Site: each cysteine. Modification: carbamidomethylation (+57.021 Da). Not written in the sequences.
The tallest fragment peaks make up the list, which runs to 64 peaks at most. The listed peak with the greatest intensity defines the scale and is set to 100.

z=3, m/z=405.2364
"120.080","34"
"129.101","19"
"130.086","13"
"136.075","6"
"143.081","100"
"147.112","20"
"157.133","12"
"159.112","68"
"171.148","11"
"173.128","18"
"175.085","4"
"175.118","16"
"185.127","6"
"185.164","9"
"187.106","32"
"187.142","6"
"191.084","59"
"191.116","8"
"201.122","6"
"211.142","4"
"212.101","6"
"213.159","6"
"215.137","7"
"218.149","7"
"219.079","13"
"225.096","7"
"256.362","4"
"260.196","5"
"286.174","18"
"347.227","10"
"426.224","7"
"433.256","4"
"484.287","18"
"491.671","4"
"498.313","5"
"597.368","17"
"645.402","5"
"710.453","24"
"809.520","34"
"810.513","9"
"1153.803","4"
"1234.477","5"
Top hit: SMSVVLLHSIK
How sure: almost certain
Competing matches: -
Formula: C54H96N14O15S | Monoisotopic mass: 1212.6900 Da | Share of listed intensity explained: 38% | From protein: Uncharacterized helicase C28H8.3 (C28H8.3, Q09475) | Residues: 255-265 | Neutral mass: 1212.687 Da | Residues whose order the peaks leave open: S1-M2, S3-V4
Ions assigned:
191.084: a2
809.520: y7
710.453: y6
147.112: y1
129.101: y1-18
484.287: y4
286.174: internal-SVV
597.368: y5
219.079: b2
130.086: y1-17
347.227: y3
498.313: y9^2
260.196: y2

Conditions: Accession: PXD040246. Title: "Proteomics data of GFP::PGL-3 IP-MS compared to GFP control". Material from Caenorhabditis elegans was analysed. Proteins were cut into peptides with trypsin. Instrument: Orbitrap Exploris 480, HCD.